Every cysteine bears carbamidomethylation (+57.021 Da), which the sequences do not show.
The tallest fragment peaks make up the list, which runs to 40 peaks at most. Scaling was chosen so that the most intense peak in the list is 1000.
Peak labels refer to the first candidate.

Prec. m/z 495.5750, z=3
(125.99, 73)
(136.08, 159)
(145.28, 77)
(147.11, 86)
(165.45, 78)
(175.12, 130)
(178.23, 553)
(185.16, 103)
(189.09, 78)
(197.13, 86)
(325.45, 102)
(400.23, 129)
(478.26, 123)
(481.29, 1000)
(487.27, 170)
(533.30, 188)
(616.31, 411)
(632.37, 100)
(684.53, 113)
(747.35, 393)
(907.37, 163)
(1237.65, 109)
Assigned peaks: 175.12 is y1 | 400.23 is y3 | 487.27 is y4 | 616.31 is y5 | 747.35 is y6 | 907.37 is y7 | 481.29 is b4
Call: RLPNPCMESPQR (near certain, 99%)
PTMs: only the fixed ones | Bond coverage: 7 of 11 | Taxon: Trichoplusia ni | Order not fixed by the main ion series: R1-N4, P10-Q11

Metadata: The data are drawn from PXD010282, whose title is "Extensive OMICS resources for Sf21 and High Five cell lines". Species listed for the study: Spodoptera frugiperda and Trichoplusia ni. Conditions of this sample: strain: High Five; material: cells; extract: tryptic peptides, high pH reversed-phase prefractionated; method: MaxQuant Andromeda peak list, HCD FTMS. Digested with trypsin. Note that fragments of known charge are reported as if singly charged.